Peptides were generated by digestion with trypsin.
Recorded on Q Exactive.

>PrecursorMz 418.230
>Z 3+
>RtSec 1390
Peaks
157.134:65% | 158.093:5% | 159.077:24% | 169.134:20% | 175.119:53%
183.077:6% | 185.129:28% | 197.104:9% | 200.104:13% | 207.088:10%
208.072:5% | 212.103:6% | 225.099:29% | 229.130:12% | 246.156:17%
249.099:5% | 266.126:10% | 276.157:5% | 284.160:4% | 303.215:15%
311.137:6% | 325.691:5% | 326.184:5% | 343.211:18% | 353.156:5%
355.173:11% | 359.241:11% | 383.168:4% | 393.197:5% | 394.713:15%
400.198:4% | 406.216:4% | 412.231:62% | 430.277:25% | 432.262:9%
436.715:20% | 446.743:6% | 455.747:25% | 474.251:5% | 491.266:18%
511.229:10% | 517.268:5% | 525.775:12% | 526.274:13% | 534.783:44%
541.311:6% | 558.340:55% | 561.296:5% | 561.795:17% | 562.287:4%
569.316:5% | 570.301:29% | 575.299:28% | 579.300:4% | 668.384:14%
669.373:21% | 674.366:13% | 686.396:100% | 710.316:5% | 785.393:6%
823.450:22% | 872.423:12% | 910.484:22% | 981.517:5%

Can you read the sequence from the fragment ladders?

With a charge of 3+, the precursor at m/z 418.230 amounts to 1251.668 Da as a neutral molecule.

From the C-terminus, the y series, with water plus one proton (19.018) as its origin:
y1 175.119: +156.101 = R
y2 246.156: +71.037 = A
y3 359.241: +113.085 = L/I
y4 430.277: +71.036 = A
y5 558.340: +128.063 = Q
y6 686.396: +128.056 = Q
y7 823.450: +137.054 = H
y8 910.484: +87.034 = S
y9 981.517: +71.033 = A
End of the y ladder to MH+: 271.16 = a stretch that the mass alone does not identify

Sequence with mass gaps: [271.16]ASHQQALAR. Mass does not tell L from I, so L stands for either.

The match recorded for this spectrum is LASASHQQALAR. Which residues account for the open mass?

Gap 271.16 -> LAS (271.153)
The whole peptide comes to 1251.668 Da, against 1251.668 measured.

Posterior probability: 0.99
Labelled peaks: 157.134 a2, 158.093 y1-NH3, 159.077 internal-AS, 175.119 y1, 185.129 b2, 197.104 internal-SH-CO, 200.104 internal-QA, 207.088 internal-SH-H2O, 225.099 internal-SH, 229.130 y2-NH3, 246.156 y2, 266.126 internal-HQ, 353.156 internal-SHQ, 359.241 y3, 383.168 internal-SASH, 412.231 y7²⁺, 430.277 y4, 446.743 y8-H2O²⁺, 455.747 y8²⁺, 491.266 y9²⁺, 525.775 y10-H2O²⁺, 526.274 y10-H2O²⁺ M+1, 534.783 y10²⁺, 541.311 y5-NH3, 558.340 y5, 561.296 y11-H2O²⁺, 570.301 y11²⁺, 669.373 y6-NH3, 686.396 y6, 823.450 y7, 910.484 y8, 981.517 y9
Likely co-fragmented peptide: GKQQHVTMPAR, 3+, precursor 418.23. Ions: 343.211 y3, 474.251 y4, 575.299 y5, 579.300 b5, 674.366 y6